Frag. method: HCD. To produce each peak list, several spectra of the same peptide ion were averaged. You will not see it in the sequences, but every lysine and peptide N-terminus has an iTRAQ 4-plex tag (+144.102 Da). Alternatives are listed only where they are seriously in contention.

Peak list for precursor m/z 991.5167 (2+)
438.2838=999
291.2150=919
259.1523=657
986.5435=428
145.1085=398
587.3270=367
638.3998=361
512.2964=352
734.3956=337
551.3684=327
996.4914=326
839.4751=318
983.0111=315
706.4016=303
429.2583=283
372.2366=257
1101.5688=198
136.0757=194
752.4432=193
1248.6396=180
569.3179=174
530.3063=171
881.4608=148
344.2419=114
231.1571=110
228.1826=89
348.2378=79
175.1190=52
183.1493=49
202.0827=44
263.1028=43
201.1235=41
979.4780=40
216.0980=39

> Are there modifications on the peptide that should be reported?
No modification to report.

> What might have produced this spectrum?
NLGTGFFDFSNSLFK (0.99)

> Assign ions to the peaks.
145.1085 whole tag; 201.1235 SL internal; 202.0827 SN internal; 216.0980 GTG internal; 231.1571 a(1); 259.1523 b(1); 263.1028 FD internal; 291.2150 y(1); 344.2419 a(2); 372.2366 b(2); 429.2583 b(3); 438.2838 y(2); 512.2964 b(4)-18; 530.3063 b(4); 551.3684 y(3); 569.3179 b(5)-18; 587.3270 b(5); 638.3998 y(4); 706.4016 a(6); 734.3956 b(6); 752.4432 y(5); 839.4751 y(6); 881.4608 b(7); 983.0111 p-17^2+; 986.5435 y(7); 996.4914 b(8); 1101.5688 y(8); 1248.6396 y(9)

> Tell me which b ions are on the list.
b1, b2, b3, b4, b5, b6, b7 and b8.

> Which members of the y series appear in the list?
y1, y2, y3, y4, y5, y6, y7, y8 and y9.

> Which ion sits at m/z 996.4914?
m/z 996.4914 is due to b(8), that is, the first 8 residues (NLGTGFFD), charge 1+.